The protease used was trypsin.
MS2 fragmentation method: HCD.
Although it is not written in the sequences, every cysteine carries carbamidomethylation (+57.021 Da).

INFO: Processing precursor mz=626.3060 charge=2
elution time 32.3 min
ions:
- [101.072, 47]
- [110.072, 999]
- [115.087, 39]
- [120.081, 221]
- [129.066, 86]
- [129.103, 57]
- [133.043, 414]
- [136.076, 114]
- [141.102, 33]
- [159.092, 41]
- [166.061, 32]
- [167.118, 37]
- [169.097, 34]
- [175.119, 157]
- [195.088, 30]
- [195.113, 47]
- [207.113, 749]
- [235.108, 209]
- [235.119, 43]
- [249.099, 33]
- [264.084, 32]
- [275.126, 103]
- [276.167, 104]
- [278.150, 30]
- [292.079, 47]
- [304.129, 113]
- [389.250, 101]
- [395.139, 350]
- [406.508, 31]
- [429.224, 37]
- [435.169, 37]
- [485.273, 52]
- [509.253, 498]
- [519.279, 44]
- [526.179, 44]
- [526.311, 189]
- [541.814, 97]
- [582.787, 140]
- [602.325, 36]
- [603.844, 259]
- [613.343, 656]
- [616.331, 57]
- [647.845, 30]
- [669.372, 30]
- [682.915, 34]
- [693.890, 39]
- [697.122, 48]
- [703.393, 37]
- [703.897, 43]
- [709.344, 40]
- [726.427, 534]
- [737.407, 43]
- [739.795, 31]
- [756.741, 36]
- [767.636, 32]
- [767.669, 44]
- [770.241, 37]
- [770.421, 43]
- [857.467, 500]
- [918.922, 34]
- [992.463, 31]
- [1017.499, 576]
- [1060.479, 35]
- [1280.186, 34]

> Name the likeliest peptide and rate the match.
SFCMLSHLTR
Conf.: confident
Other possibilities: none

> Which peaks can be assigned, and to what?
y1 = 175.119, y2 = 276.167, y3 = 389.250, y4 = 526.311, y5 = 613.343, y6 = 726.427, y7 = 857.467, y8 = 1017.499, y8++ = 509.253, y9++ = 582.787, b2 = 235.108, b3 = 395.139, b4 = 526.179, a2 = 207.113, int(CM-CO) = 264.084, int(CM) = 292.079, H immonium = 110.072, F immonium = 120.081, C(cam) immonium = 133.043

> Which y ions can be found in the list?
y1, y2, y3, y4, y5, y6, y7, y8 and y9.

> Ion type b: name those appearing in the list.
b2, b3 and b4.